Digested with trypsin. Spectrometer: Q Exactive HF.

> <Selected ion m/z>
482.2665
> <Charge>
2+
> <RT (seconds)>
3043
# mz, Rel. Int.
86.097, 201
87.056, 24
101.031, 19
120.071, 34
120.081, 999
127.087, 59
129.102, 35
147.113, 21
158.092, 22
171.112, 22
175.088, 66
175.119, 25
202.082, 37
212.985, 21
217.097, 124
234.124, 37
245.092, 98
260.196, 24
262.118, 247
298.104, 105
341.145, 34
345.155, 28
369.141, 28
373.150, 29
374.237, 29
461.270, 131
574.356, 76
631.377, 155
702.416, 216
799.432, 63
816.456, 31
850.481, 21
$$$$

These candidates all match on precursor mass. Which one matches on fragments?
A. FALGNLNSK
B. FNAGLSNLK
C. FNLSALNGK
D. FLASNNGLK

Choose B, FNAGLSNLK. Ion matches (b and y): 3 for A, 9 for B, 4 for C and 3 for D.

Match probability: 99%
Annotation: immonium F = 120.081; b2 = 262.118; y7 = 702.416; immonium L/I = 86.097; y6 = 631.377; y4 = 461.270; b2-NH3 = 245.092; y5 = 574.356; y8-NH3 = 799.432; a2 = 234.124; int(SN) = 202.082; y1-H2O = 129.102; y8 = 816.456; b4-NH3 = 373.150; y3 = 374.237; immonium N = 87.056; y2 = 260.196; int(GL) = 171.112; y1 = 147.113